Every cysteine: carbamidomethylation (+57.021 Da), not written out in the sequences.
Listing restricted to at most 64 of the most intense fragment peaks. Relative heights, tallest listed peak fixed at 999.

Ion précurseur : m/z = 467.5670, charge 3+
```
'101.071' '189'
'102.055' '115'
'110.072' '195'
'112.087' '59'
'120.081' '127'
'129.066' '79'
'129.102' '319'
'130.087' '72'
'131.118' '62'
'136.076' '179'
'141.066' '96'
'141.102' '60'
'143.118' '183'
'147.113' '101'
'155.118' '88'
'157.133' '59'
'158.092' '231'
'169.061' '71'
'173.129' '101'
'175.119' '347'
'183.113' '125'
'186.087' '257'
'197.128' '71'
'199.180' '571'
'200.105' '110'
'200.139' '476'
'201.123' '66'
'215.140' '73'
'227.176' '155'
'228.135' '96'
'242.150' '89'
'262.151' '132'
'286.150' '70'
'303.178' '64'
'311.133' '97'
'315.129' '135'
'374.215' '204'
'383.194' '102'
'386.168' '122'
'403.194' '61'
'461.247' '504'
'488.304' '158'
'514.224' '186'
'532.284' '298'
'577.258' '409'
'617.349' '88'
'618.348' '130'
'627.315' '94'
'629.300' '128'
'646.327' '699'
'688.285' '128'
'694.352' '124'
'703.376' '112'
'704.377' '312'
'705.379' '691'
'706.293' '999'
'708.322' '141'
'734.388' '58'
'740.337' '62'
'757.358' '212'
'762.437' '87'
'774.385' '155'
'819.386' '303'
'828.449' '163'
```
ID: NAEAQLQNASAQR, almost certain
PTMs: none
Formula: C55H93N21O22
Calculated monoisotopic mass: 1399.6804 Da
Mass error: -0.9 ppm
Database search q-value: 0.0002
Precursor neutral mass: 1399.679 Da
Labelled peaks: y1 (175.119), y2 (303.178), y3 (374.215), y4 (461.247), y5 (532.284), y6 (646.327), y7 (774.385), b2 (186.087), b3 (315.129), b4 (386.168), b5 (514.224), b6 (627.315), y2-NH3 (286.150), y6-NH3 (629.300), y7-NH3 (757.358), b2-NH3 (169.061), a2 (158.092), Imm-Q (101.071), Imm-E (102.055), Imm-R-NH3 (112.087)

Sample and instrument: The digest was prepared with trypsin. The software merged each recognised isotope cluster into one peak at charge 1.